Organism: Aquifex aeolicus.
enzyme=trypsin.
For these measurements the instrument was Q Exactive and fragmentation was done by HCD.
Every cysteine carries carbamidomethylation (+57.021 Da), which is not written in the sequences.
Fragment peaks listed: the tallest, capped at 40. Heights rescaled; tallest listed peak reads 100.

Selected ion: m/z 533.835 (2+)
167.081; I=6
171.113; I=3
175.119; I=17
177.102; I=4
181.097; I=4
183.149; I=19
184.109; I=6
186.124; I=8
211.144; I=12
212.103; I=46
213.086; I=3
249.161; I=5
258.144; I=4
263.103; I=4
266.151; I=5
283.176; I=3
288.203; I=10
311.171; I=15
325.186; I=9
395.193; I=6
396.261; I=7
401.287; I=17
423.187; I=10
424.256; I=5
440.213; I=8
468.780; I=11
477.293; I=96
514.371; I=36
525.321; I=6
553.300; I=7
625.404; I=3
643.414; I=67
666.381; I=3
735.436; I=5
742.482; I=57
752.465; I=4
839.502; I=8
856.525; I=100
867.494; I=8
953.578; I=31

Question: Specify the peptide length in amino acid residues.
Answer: 9 residues.

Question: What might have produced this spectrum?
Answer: LPNVEILLR
Chance of being right: 99%
Other possibilities: -

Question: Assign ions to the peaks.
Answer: 175.119 y1+, 288.203 y2+, 401.287 y3+, 514.371 y4+, 643.414 y5+, 742.482 y6+, 856.525 y7+, 953.578 y8+, 477.293 y8++, 211.144 b2+, 325.186 b3+, 424.256 b4+, 553.300 b5+, 666.381 b6+, 625.404 y5-H2O+, 839.502 y7-NH3+, 468.780 y8-NH3++, 183.149 a2+, 396.261 a4+, 525.321 parent-NH3++, 184.109 internal PN-CO, 212.103 internal PN, 311.171 internal PNV, 440.213 internal PNVE

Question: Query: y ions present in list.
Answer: y1, y2, y3, y4, y5, y6, y7 and y8.

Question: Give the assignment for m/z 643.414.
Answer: m/z 643.414: y5+, the last 5 residues (EILLR), charge 1+.

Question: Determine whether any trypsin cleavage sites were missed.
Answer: None present.